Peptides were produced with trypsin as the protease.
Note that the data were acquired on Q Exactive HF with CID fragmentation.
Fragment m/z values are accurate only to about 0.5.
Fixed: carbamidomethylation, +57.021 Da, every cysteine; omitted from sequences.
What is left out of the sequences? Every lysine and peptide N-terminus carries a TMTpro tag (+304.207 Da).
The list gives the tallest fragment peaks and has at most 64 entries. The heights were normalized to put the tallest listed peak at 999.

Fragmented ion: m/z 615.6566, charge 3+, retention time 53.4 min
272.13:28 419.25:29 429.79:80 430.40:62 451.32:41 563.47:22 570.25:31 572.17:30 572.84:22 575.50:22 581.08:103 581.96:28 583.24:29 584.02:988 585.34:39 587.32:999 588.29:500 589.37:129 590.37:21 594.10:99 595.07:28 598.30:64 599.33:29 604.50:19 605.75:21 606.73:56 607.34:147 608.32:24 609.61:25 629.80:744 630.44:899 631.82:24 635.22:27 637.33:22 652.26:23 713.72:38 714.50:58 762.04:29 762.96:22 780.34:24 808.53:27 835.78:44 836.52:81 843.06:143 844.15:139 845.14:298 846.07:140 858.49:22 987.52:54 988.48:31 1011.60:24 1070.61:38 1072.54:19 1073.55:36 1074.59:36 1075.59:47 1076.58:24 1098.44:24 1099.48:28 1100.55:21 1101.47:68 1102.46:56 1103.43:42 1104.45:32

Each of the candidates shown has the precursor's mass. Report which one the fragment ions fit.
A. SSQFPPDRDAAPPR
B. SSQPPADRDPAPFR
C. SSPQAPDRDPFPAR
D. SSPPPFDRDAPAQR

SSQPPADRDPAPFR (B).

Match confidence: 95%
Peak identities: {"419.25": "y3", "429.79": "y7 2+", "451.32": "a2", "587.32": "y5", "588.29": "y5 M+1", "607.34": "b3", "608.32": "b3 M+1", "629.80": "b9 2+", "858.49": "y7", "987.52": "b7", "988.48": "b7 M+1"}